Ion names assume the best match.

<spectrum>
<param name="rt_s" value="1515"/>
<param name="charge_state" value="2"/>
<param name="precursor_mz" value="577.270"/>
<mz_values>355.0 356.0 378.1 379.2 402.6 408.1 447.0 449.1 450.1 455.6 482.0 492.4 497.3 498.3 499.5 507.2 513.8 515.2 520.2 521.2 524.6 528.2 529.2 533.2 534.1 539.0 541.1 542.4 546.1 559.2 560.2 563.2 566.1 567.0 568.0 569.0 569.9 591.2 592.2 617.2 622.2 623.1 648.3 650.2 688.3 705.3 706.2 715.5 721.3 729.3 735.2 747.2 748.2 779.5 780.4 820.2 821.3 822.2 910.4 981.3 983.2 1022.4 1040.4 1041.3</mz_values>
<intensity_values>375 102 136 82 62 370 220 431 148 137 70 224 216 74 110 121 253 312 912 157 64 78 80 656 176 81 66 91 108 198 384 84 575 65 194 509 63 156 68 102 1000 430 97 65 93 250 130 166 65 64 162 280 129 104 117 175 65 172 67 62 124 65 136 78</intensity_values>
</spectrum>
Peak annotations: 378.1 [y3], 449.1 [y4 or b4], 492.4 [y9 2+], 520.2 [y5], 521.2 [y5 M+1], 546.1 [b5-NH3], 563.2 [b5], 591.2 [y6], 592.2 [y6 M+1], 617.2 [b6-NH3], 688.3 [b7-NH3 or y7-NH3], 705.3 [y7 or b7], 820.2 [y8], 821.3 [y8 M+1], 983.2 [y9], 1022.4 [y10-H2O], 1040.4 [y10], 1041.3 [y10 M+1]
Rank 1: IGYDNAAAC[Carbamidomethyl]AK
P(correct): 99%
Other possibilities: none in contention
PTMs: carbamidomethylation on C9
Calculated monoisotopic mass: 1152.5234 Da
Bond coverage: 6 of 10
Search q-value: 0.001
Neutral mass: 1152.525 Da

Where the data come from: The digesting enzyme was trypsin. Ion dissociation was performed by CID. Fragments were measured at unit resolution, so match them within 0.5 m/z.